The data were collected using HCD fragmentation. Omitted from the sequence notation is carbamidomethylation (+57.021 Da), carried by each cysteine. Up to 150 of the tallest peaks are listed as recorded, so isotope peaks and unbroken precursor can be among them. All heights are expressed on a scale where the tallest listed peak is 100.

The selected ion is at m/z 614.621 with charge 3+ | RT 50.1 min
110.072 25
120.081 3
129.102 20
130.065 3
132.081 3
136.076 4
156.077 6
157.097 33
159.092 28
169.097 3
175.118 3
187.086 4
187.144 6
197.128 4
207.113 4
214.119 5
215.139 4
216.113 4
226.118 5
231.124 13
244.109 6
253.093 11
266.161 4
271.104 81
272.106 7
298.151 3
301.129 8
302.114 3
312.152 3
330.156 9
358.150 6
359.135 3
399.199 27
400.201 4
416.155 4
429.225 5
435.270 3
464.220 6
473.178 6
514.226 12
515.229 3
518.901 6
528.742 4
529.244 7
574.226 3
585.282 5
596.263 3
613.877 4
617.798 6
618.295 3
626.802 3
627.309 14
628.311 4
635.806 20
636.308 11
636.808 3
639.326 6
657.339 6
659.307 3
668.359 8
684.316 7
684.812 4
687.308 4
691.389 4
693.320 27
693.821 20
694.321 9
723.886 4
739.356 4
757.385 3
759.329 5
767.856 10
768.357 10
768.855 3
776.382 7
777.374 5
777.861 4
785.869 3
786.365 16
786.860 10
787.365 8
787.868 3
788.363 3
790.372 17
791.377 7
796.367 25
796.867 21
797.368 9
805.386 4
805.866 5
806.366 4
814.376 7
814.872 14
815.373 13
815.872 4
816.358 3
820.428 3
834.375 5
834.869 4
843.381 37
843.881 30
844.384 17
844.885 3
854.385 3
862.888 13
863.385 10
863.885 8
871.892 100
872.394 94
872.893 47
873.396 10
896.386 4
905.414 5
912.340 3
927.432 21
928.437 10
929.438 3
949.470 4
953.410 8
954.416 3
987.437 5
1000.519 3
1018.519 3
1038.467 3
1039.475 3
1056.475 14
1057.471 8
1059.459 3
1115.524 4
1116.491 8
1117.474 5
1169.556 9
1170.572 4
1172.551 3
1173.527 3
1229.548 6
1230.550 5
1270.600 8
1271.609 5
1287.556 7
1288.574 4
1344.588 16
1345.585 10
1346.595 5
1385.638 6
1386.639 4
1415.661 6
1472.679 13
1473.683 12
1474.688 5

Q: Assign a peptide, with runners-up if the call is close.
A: VGGGWDTLEHYLDKHD
Confidence: confident

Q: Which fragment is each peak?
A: 110.072: imm H, 129.102: a(2), 136.076: imm Y, 157.097: b(2), 159.092: imm W, 187.144: TL-CO internal, 197.128: TL-H2O internal, 214.119: b(3), 215.139: TL internal, 216.113: GW-CO internal, 244.109: GW internal, 253.093: y(2)-H2O, 266.161: KH internal, 271.104: y(2), 272.106: y(2) 13C, 301.129: HY internal, 302.114: WD internal, 358.150: GGGW internal, 359.135: GWD internal, 399.199: y(3), 400.201: y(3) 13C, 416.155: GGWD internal, 464.220: y(7)^2+, 514.226: y(4), 515.229: y(4) 13C, 528.742: y(8)^2+, 529.244: HYLD internal, 585.282: y(9)^2+, 626.802: y(10)-H2O^2+, 627.309: y(5), 628.311: y(5) 13C, 635.806: y(10)^2+, 636.308: y(10)^2+ 13C, 636.808: y(10)^2+ 13C2, 684.316: y(11)-H2O^2+, 684.812: y(11)-H2O^2+ 13C, 693.320: y(11)^2+, 693.821: y(11)^2+ 13C, 694.321: y(11)^2+ 13C2, 777.374: b(14)-H2O^2+, 777.861: b(14)-NH3^2+, 790.372: y(6), 791.377: y(6) 13C, 805.866: y(13)-H2O^2+, 806.366: y(13)-H2O^2+ 13C, 814.872: y(13)^2+, 815.373: y(13)^2+ 13C, 815.872: y(13)^2+ 13C2, 834.375: y(14)-H2O^2+, 834.869: y(14)-H2O^2+ 13C, 843.381: y(14)^2+, 843.881: y(14)^2+ 13C, 844.384: y(14)^2+ 13C2, 844.885: y(14)^2+ 13C3, 862.888: y(15)-H2O^2+, 863.385: y(15)-H2O^2+ 13C, 863.885: y(15)-H2O^2+ 13C2, 871.892: y(15)^2+, 872.394: y(15)^2+ 13C, 872.893: y(15)^2+ 13C2, 873.396: y(15)^2+ 13C3, 927.432: y(7), 928.437: y(7) 13C, 929.438: y(7) 13C2, 1038.467: y(8)-H2O, 1039.475: y(8)-H2O 13C, 1056.475: y(8), 1057.471: y(8) 13C, 1169.556: y(9), 1270.600: y(10), 1271.609: y(10) 13C, 1385.638: y(11), 1386.639: y(11) 13C

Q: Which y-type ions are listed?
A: y2, y3, y4, y5, y6, y7, y8, y9, y10, y11, y13, y14 and y15.